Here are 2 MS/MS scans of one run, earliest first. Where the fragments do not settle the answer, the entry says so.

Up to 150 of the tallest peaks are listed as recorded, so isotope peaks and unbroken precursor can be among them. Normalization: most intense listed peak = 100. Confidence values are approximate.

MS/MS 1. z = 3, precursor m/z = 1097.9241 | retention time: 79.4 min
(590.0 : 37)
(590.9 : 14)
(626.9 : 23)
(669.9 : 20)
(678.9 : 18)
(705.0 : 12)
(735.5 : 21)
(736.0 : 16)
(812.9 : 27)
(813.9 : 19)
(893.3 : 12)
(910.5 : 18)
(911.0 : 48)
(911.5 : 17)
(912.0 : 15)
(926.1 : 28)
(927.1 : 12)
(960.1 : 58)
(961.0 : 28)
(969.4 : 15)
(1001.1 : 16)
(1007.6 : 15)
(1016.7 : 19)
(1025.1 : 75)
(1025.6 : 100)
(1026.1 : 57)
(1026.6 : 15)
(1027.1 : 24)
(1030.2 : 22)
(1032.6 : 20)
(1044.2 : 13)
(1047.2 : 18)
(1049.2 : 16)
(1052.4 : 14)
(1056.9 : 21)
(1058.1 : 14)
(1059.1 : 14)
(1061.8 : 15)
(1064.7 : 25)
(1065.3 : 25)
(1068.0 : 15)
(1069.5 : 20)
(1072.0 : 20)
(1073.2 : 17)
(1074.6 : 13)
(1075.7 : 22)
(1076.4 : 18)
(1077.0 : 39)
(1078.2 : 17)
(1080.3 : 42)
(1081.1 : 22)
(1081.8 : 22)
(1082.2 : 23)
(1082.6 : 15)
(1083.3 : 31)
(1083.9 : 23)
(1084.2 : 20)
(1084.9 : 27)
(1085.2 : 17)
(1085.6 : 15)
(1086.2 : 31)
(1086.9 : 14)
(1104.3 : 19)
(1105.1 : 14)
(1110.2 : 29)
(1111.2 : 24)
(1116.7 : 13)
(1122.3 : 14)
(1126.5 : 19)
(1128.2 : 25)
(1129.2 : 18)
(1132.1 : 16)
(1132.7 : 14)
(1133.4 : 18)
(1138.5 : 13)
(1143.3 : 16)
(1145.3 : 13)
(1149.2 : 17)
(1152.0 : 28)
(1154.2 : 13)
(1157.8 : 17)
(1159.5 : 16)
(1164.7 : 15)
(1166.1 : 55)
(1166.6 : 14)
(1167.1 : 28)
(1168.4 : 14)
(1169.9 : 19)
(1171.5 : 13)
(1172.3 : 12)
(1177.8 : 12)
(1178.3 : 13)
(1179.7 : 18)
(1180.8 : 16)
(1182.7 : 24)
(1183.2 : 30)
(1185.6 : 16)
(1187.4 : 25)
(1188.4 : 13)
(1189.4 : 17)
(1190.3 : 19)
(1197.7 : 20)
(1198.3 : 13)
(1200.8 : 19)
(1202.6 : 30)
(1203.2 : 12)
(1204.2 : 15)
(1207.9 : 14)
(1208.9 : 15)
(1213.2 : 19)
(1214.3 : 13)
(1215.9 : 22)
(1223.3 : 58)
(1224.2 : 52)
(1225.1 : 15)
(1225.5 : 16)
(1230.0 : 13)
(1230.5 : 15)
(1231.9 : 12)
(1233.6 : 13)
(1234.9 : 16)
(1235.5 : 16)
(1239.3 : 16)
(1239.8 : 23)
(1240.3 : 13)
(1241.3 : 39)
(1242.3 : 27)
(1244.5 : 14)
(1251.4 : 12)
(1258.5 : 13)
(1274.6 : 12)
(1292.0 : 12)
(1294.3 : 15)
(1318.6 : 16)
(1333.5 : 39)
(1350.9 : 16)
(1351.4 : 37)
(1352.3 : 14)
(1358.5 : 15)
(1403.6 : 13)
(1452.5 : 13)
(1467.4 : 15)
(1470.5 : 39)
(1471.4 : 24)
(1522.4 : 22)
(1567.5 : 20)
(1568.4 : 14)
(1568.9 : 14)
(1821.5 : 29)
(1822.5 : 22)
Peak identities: none made
Peptide: unidentified

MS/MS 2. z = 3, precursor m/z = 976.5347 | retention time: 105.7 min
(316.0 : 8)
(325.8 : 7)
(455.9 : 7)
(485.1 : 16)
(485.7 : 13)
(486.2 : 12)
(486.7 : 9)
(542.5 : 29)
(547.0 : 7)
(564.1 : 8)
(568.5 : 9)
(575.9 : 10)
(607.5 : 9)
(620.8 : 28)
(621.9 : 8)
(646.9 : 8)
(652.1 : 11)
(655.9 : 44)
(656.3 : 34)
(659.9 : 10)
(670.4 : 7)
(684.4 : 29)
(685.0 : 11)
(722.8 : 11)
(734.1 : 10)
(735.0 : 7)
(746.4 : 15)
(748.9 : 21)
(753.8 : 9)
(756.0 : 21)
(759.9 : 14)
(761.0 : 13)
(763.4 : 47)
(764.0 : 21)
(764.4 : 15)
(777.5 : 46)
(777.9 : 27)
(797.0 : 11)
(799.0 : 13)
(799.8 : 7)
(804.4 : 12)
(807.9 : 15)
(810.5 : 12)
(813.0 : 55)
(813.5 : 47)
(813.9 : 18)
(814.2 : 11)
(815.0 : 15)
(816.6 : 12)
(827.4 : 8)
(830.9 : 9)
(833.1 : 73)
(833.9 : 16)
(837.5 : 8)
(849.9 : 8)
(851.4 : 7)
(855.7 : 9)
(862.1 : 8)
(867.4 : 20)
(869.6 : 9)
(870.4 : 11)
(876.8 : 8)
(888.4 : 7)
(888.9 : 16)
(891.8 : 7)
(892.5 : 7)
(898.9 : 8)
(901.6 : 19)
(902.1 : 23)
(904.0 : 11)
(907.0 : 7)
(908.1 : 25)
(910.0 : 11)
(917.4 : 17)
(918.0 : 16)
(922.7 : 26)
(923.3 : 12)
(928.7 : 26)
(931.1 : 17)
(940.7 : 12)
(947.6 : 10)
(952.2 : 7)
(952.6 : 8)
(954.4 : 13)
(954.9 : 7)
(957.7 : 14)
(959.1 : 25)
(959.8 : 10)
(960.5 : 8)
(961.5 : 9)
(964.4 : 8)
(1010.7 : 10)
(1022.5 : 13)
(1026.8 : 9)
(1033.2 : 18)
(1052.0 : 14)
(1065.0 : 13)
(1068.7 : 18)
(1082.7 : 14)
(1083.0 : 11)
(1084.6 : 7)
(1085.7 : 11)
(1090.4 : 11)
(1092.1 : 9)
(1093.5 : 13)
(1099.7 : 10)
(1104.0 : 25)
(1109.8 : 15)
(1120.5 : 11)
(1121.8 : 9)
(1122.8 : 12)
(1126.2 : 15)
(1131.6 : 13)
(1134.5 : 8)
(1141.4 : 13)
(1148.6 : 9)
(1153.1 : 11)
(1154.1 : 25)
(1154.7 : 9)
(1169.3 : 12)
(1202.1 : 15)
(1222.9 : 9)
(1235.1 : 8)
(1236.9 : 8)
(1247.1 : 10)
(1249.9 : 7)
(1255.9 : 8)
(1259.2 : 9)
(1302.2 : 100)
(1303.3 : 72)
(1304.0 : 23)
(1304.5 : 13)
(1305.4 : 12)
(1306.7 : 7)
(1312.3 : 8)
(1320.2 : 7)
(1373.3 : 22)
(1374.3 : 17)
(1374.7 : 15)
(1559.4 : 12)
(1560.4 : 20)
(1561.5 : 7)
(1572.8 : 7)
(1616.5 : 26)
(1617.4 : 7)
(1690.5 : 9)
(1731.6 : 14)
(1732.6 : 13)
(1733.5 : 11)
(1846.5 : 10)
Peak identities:
ion	m/z
y5+	646.9
y7+ +FI	907.0
y11+	1302.2
y12+ +A	1373.3
y13+ +W	1559.4
y14+ +G	1616.5
y15+ +D	1731.6
y16++ +L	922.7
y20++	1154.1
b4+	734.1
b5+ +V	833.1
b6++ +H	485.7
b9++ +LLD	655.9
b11++ +GW	777.5
b12++ +A	813.0
b16++	1010.7
b17++ +F	1084.6
b20++ +IET	1255.9
b6-H2O+	952.2
b5+ isotope	833.9
y11+ isotope	1303.3
y12+ isotope	1374.3
y14+ isotope	1617.4
y15+ isotope	1732.6
Peptide: [TMT6plex]-LYDLVHLLDGWAPNLAFIETELR
Est. probability: 0.90
Mass error: +0.9 ppm
Bond coverage: 14 of 22
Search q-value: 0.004

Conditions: Biological source: Homo sapiens. Experimental condition: material: lens capsule; fraction: 40% acetonitrile elution step. Cleaved with trypsin. The spectra come from Orbitrap Fusion, and fragmentation was by CID. Low-resolution MS/MS; allow 0.5 m/z on fragment masses.